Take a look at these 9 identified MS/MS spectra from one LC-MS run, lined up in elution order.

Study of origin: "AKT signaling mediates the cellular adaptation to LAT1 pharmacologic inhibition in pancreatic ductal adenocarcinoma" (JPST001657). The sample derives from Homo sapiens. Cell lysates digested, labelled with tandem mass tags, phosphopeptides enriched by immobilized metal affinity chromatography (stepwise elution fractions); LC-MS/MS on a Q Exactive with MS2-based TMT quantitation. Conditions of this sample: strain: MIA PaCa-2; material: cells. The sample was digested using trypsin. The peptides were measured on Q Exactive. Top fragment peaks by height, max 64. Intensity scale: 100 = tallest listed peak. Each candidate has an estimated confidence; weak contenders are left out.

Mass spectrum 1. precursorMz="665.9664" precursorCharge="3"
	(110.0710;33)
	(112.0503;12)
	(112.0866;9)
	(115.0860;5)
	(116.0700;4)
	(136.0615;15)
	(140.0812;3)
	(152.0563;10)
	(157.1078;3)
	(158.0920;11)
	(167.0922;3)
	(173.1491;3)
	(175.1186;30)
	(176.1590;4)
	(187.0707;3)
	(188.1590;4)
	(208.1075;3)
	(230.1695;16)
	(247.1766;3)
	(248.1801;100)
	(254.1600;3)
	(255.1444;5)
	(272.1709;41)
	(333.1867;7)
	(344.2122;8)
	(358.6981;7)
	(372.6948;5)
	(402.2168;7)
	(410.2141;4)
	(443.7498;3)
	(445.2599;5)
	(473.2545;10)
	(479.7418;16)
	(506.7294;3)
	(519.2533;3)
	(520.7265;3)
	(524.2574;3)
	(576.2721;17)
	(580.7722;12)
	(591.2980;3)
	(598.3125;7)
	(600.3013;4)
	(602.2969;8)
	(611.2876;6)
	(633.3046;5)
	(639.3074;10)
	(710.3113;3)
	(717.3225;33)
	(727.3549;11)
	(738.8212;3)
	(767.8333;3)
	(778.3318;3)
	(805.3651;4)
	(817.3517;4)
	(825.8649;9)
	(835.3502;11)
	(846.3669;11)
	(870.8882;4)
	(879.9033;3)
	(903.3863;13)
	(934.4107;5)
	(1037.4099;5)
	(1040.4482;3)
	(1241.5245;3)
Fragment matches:
- 112.09: immonium R-NH3
- 157.11: y1-H2O
- 158.09: y1-NH3
- 175.12: y1
- 230.17: tag ion
- 333.19: y3
- 372.69: b5 2+
- 402.22: b2
- 479.74: b7 2+
- 519.25: y5
- 576.27: y6
- 580.77: b9 2+
- 598.31: b4-NH3
- 710.31: b12 2+
- 727.35: b5-NH3
- 738.82: b13 2+
- 778.33: y8
- 835.35: y9
- 1037.41: y11
Likeliest peptide: (tmt)-GDRGEVDSN(deam)GSDGGEASR via the M+1 peak
Confidence: probable
Elemental formula: C73[13C]4H124N25[15N]O36
Calculated mass: 1993.8776 Da
Share of listed intensity explained: 30%
Protein: Lysine-specific demethylase 3B (KDM3B, Q7LBC6)
Residues: 304-321
Measured neutral mass: 1994.877 Da (M+1 peak)

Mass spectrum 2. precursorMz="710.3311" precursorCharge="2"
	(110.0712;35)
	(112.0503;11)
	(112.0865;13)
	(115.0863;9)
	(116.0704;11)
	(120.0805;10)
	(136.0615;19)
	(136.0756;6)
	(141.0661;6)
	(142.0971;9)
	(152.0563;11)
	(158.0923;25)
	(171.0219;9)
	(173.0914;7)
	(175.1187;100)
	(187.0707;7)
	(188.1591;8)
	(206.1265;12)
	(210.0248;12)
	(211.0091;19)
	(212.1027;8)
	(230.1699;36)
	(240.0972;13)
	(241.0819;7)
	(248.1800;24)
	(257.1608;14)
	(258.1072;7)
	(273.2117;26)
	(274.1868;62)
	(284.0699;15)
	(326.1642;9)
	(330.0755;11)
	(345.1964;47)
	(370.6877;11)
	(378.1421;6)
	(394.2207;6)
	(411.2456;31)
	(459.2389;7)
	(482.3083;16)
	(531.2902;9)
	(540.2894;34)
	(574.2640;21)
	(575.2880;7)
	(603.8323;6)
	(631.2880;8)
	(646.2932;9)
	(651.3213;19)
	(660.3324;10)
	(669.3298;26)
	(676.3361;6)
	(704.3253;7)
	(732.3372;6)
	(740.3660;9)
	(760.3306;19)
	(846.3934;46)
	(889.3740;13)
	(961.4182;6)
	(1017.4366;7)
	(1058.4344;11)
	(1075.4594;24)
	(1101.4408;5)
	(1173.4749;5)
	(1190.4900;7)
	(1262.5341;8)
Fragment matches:
- 112.09: immonium R-NH3
- 158.09: y1-NH3
- 175.12: y1
- 187.07: internal GE
- 230.17: tag ion
- 240.10: internal EQ-H2O
- 257.16: y2-NH3
- 258.11: internal EQ
- 274.19: y2
- 345.20: b1
- 459.24: b2
- 531.29: y4
- 574.26: b3
- 631.29: b4
- 660.33: y5
- 732.34: a5
- 760.33: b5
- 846.39: y7
- 889.37: b6
- 961.42: y8
- 1017.44: b7
- 1058.43: y9-NH3
- 1075.46: y9
Likeliest peptide: (tmt)-N(deam)NDGEEQEVR
Confidence: confident
Elemental formula: C53[13C]4H91N16[15N]O25
Calculated mass: 1418.6477 Da
Share of listed intensity explained: 50%
Protein: Golgi integral membrane protein 4 (GOLIM4, O00461)
Residues: 652-661
Measured neutral mass: 1418.648 Da

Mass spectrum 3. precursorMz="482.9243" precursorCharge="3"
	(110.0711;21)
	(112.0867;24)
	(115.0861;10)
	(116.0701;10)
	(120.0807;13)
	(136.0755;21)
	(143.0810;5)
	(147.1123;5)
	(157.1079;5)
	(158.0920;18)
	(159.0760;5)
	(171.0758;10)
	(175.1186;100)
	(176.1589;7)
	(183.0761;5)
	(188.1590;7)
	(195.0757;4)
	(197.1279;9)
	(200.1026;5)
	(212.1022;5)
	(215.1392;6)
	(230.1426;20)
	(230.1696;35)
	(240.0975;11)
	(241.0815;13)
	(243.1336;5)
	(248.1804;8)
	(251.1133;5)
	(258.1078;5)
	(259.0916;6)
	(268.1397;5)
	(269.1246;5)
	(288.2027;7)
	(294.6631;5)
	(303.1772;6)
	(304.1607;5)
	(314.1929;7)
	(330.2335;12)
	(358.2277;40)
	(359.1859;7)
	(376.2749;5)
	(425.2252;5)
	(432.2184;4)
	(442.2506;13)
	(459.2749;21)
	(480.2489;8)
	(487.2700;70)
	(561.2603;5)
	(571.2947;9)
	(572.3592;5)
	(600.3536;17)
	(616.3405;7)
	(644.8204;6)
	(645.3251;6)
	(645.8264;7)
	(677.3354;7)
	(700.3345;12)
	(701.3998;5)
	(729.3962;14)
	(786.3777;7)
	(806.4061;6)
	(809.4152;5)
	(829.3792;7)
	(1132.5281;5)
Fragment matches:
- 112.09: immonium R-NH3
- 157.11: y1-H2O
- 158.09: y1-NH3
- 175.12: y1
- 215.14: internal EL-CO
- 230.14: y3 2+
- 230.17: tag ion
- 240.10: internal EQ-H2O
- 241.08: internal EE-H2O
- 243.13: internal EL
- 258.11: internal EQ
- 259.09: internal EE
- 294.66: y4 2+
- 314.19: y2-NH3
- 330.23: a1
- 358.23: b1
- 359.19: y5 2+
- 442.25: y3-NH3
- 459.27: y3
- 480.25: y7 2+
- 487.27: b2
- 571.29: y4-NH3
- 572.36: a3
- 600.35: b3
- 700.33: y5-NH3
- 701.40: a4
- 729.40: b4
- 829.38: y6-NH3
Likeliest peptide: (tmt)-QELEEEQRR via the M+1 peak
Confidence: confident
Elemental formula: C56[13C]4H101N18[15N]O22
Calculated mass: 1444.7473 Da
Share of listed intensity explained: 66%
Protein: Transcription factor AP-4 (TFAP4, Q01664)
Residues: 286-294
Measured neutral mass: 1445.751 Da (M+1 peak)

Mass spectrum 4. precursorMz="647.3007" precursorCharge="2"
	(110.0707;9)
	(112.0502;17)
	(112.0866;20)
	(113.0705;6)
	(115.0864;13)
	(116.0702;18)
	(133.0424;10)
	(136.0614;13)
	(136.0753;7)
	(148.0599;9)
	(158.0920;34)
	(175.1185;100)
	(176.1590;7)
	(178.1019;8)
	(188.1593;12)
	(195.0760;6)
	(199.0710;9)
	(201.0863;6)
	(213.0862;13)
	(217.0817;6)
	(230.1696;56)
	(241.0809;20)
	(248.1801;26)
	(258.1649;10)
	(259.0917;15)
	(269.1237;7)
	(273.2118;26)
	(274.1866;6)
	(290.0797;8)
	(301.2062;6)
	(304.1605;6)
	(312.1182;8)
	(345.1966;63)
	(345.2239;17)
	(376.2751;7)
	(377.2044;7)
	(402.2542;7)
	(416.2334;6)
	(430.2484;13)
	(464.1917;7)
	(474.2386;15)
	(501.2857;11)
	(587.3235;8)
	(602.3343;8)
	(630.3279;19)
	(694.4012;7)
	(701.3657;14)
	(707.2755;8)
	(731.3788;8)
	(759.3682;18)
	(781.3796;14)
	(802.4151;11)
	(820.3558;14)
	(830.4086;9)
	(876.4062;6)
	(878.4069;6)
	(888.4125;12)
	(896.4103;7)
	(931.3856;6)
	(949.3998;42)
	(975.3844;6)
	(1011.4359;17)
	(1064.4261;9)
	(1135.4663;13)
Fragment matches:
- 112.09: immonium R-NH3
- 133.04: immonium C(cam)
- 158.09: y1-NH3
- 175.12: y1
- 230.17: tag ion
- 304.16: y2
- 345.20: b1
- 464.19: y3
- 474.24: b2
- 587.32: b3
- 701.37: b5
- 707.28: y6
- 802.42: a6
- 820.36: y7
- 830.41: b6
- 931.39: y8-H2O
- 949.40: y8
Likeliest peptide: (tmt)-N(deam)EIGGEC(cam)ER
Confidence: confident
Elemental formula: C48[13C]4H85N14[15N]O21S
Calculated mass: 1292.5870 Da
Share of listed intensity explained: 45%
Protein: Signal-induced proliferation-associated 1-like protein 3 (SIPA1L3, O60292)
Residues: 432-440
Measured neutral mass: 1292.587 Da

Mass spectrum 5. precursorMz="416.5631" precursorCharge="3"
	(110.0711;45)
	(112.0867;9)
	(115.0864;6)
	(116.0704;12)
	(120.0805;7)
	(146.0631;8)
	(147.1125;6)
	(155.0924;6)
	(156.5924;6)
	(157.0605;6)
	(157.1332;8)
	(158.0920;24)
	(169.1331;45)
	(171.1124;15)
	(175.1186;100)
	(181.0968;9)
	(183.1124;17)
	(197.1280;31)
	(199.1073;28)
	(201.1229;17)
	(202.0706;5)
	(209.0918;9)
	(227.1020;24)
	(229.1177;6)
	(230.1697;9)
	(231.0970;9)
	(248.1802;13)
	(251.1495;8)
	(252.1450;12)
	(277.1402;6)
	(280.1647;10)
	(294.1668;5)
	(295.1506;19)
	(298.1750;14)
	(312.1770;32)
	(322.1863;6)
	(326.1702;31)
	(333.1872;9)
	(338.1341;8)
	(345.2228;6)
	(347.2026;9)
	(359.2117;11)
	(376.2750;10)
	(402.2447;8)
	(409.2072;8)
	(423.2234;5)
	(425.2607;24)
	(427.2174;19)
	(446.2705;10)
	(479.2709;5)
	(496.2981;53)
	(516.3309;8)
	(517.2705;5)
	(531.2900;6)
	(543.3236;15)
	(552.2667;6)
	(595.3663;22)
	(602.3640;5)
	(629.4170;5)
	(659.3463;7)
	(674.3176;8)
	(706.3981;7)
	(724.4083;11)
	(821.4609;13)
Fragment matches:
- 110.07: immonium H
- 112.09: immonium R-NH3
- 156.59: y2 2+
- 158.09: y1-NH3
- 175.12: y1
- 230.17: tag ion
- 294.17: y2-H2O
- 295.15: y2-NH3
- 312.18: y2
- 322.19: internal ALH
- 425.26: y3
- 479.27: y4-NH3
- 496.30: y4
- 595.37: y5
Likeliest peptide: (tmt)-T(ph)ELVALHR
Confidence: confident
Elemental formula: C49[13C]4H92N14[15N]O17P
Calculated mass: 1246.6638 Da
Share of listed intensity explained: 39%
Protein: Endoplasmic reticulum transmembrane helix translocase (ATP13A1, Q9HD20)
Residues: 153-160
Measured neutral mass: 1246.667 Da

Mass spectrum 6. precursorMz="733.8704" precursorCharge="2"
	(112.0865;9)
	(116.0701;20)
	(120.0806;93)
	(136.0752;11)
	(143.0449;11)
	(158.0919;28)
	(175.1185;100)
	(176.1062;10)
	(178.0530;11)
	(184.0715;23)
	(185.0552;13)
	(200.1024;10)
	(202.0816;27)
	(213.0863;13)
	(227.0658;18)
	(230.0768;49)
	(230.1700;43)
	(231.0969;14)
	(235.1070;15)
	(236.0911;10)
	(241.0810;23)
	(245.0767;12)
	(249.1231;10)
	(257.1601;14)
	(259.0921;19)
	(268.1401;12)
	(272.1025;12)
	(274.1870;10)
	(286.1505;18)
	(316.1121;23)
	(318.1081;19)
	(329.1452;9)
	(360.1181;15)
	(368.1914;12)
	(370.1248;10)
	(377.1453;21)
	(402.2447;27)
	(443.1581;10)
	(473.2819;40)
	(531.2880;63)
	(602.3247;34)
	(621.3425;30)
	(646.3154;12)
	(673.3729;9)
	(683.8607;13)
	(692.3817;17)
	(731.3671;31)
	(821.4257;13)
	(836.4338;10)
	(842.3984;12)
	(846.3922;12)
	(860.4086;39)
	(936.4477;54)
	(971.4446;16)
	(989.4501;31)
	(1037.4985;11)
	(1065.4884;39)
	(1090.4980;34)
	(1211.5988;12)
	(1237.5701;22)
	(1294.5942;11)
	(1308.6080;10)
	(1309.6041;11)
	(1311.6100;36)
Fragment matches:
- 112.09: immonium R-NH3
- 120.08: immonium F
- 158.09: y1-NH3
- 175.12: y1
- 230.17: tag ion
- 257.16: y2-NH3
- 274.19: y2
- 329.15: internal EAQ
- 402.24: y3
- 473.28: y4
- 602.32: y5
- 731.37: y6
- 842.40: y7-H2O
- 860.41: y7
- 971.44: y8-H2O
- 989.45: y8
- 1037.50: a7
- 1065.49: b7
- 1090.50: y9
Likeliest peptide: (tmt)-FTEEEEAQVR
Confidence: confident
Elemental formula: C60[13C]4H100N15[15N]O23
Calculated mass: 1465.7252 Da
Share of listed intensity explained: 44%
Protein: S-phase kinase-associated protein 1 (SKP1, P63208)
Residues: 145-154
Measured neutral mass: 1465.726 Da

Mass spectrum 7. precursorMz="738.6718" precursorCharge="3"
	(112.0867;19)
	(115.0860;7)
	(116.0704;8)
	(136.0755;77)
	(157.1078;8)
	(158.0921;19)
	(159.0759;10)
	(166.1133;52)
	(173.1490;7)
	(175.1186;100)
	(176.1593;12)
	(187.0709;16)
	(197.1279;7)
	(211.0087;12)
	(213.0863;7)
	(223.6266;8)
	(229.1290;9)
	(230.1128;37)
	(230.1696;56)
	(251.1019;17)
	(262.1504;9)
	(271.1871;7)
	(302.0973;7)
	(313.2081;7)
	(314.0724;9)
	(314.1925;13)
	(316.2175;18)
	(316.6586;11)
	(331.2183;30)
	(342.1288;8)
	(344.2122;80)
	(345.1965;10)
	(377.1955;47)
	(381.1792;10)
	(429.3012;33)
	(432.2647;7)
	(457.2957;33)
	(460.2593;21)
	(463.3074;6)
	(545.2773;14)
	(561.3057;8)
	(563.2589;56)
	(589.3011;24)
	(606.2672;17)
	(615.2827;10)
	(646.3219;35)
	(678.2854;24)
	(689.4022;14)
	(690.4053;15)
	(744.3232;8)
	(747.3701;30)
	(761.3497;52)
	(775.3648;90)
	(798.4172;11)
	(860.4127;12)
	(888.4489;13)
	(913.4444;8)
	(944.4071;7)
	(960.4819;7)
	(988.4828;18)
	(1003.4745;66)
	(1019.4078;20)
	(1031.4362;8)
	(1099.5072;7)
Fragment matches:
- 112.09: immonium R-NH3
- 136.08: immonium Y
- 157.11: y1-H2O
- 158.09: y1-NH3
- 159.08: internal SA
- 166.11: y2 2+
- 175.12: y1
- 187.07: internal EG
- 223.63: y3 2+
- 230.17: tag ion
- 251.10: internal YS
- 302.10: internal GEN(deam)
- 313.21: y2-H2O
- 314.19: y2-NH3
- 316.66: y5 2+
- 331.22: b1
- 381.18: y6 2+
- 432.26: a2
- 460.26: b2
- 561.31: a3
- 589.30: b3
- 606.27: y10 2+
- 615.28: y5-NH3
- 646.32: b4
- 744.32: y6-NH3
- 747.37: a5
- 761.35: y6
- 775.36: b5
- 888.45: b6
- 944.41: y8-NH3
- 1003.47: b7
- 1031.44: y9-NH3
Likeliest peptide: (tmt)-TEEGEIDYSAEEGEN(deam)RR
Confidence: confident
Elemental formula: C87[13C]4H141N24[15N]O39
Calculated mass: 2212.9923 Da
Share of listed intensity explained: 60%
Protein: Heterogeneous nuclear ribonucleoprotein L-like (HNRNPLL, Q8WVV9)
Residues: 27-43
Measured neutral mass: 2212.994 Da

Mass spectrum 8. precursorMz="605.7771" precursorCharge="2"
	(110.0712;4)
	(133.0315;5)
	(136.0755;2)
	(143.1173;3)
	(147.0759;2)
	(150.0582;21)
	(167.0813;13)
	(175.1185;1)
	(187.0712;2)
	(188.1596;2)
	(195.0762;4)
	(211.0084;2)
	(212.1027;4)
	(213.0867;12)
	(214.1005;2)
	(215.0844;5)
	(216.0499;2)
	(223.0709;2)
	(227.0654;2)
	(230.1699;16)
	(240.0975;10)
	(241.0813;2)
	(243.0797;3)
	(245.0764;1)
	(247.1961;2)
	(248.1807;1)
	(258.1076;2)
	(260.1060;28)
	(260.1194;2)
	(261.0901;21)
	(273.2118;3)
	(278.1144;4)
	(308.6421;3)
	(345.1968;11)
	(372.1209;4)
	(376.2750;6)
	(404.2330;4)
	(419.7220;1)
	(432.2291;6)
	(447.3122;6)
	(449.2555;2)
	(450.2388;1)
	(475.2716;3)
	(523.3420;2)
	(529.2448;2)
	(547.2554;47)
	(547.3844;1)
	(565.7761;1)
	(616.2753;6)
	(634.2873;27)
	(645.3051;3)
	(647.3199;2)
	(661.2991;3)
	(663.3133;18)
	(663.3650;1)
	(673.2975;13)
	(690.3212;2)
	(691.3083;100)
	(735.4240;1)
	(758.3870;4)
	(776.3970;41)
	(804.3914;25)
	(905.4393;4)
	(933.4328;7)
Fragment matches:
- 150.06: y1
- 230.17: tag ion
- 240.10: internal EQ-H2O
- 258.11: internal EQ
- 260.11: y2-H2O
- 261.09: y2-NH3
- 278.11: y2
- 345.20: b1
- 404.23: a2
- 432.23: b2
- 529.24: b3-H2O
- 547.26: b3
- 616.28: b4-H2O
- 634.29: b4
- 663.31: a5
- 673.30: b5-H2O
- 691.31: b5
- 776.40: a6
- 804.39: b6
- 905.44: a7
- 933.43: b7
Likeliest peptide: (tmt)-DSDSGLEQM
Confidence: confident
Elemental formula: C45[13C]4H80N11[15N]O21S
Calculated mass: 1209.5386 Da
Share of listed intensity explained: 76%
Protein: Myeloid leukemia factor 2 (MLF2, Q15773)
Residues: 143-151
Measured neutral mass: 1209.540 Da

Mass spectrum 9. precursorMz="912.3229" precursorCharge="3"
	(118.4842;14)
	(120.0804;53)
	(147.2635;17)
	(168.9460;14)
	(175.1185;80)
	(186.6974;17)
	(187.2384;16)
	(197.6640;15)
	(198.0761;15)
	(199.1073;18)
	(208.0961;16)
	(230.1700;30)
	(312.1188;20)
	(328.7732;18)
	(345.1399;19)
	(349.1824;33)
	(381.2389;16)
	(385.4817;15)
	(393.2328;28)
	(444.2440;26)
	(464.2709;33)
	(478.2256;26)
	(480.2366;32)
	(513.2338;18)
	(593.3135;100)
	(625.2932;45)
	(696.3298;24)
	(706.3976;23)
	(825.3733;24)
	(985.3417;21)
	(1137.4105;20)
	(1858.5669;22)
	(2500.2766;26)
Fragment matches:
- 120.08: immonium F
- 175.12: y1
- 230.17: tag ion
- 349.18: y3
- 393.23: b1
- 464.27: b2
- 478.23: y4
- 593.31: b3
- 625.29: y5
- 696.33: y6
- 706.40: b4
- 825.37: y7
- 1137.41: b7-H2O
Likeliest peptide: (tmt)-YAEIS(ph)S(ph)DEDNDS(ph)DEAFESSR
Confidence: probable
Elemental formula: C99[13C]4H155N25[15N]O55P3
Calculated mass: 2733.9448 Da
Share of listed intensity explained: 58%
Protein: Nipped-B-like protein (NIPBL, Q6KC79)
Residues: 1085-1104
Measured neutral mass: 2733.947 Da